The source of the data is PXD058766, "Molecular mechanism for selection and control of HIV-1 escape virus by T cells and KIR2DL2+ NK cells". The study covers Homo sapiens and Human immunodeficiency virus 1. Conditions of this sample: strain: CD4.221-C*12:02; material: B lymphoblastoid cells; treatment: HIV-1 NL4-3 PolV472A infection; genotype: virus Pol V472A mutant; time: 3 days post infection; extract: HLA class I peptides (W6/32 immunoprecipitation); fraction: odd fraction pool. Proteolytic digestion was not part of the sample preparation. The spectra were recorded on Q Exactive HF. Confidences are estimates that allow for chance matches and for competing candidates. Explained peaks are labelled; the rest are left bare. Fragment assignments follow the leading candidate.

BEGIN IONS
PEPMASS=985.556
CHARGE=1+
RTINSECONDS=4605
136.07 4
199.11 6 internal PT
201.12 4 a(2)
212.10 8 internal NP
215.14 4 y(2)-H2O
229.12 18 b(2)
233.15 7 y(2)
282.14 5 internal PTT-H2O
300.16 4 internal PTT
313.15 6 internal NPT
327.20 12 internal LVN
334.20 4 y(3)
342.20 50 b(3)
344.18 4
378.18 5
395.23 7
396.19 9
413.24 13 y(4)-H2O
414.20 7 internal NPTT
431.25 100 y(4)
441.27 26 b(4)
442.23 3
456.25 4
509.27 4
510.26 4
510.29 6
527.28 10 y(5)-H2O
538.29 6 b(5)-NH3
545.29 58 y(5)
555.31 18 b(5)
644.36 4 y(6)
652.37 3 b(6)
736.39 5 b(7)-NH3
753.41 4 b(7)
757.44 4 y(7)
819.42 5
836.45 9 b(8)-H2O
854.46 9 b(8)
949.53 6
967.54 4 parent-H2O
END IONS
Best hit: DILVNPTTL 99%
Modifications: none
Calculated monoisotopic mass: 984.5492 Da
Share of listed intensity explained: 87%
Bond coverage: 7 of 8
Organism: Homo sapiens